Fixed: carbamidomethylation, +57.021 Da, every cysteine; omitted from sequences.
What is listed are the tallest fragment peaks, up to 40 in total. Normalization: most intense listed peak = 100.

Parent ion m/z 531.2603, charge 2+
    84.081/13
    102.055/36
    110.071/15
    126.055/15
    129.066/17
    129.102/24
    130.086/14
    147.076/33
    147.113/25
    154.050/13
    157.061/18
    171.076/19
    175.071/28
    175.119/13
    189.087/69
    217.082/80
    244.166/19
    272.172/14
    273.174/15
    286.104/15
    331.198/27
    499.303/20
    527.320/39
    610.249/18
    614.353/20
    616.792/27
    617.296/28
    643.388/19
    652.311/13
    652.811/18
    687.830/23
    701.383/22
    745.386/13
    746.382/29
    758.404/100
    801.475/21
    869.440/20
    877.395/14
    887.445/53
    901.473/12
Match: SSEGSSPVSPK
Confidence in the match: 99%
Precursor error: +2.2 ppm | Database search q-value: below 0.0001 | Protein: NOL1/NOP2/sun family protein (TGME49_288530, S8EZR0) | Location: 702-712 | Protein's organism: Toxoplasma gondii | Observed mass: 1060.506 Da | Residues the ladder does not order: P7-V8
Interpreted peaks:
758.404: y8
217.082: int SE
189.087: int SE-CO
887.445: y9
527.320: y5
102.055: immonium E
147.076: a2
175.071: b2
331.198: y3
147.113: y1
129.102: y1-H2O
701.383: y7
614.353: y6
869.440: y9-H2O
244.166: y2
157.061: b2-H2O
286.104: b3-H2O
130.086: y1-NH3
84.081: immonium K-NH3

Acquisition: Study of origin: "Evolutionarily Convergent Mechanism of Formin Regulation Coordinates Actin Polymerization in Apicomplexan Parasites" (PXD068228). Sample origin: Toxoplasma gondii ME49. Recorded for this sample: strain: ME49; extract: in-gel tryptic digest. Digestion enzyme: trypsin. Data acquired on Orbitrap Eclipse.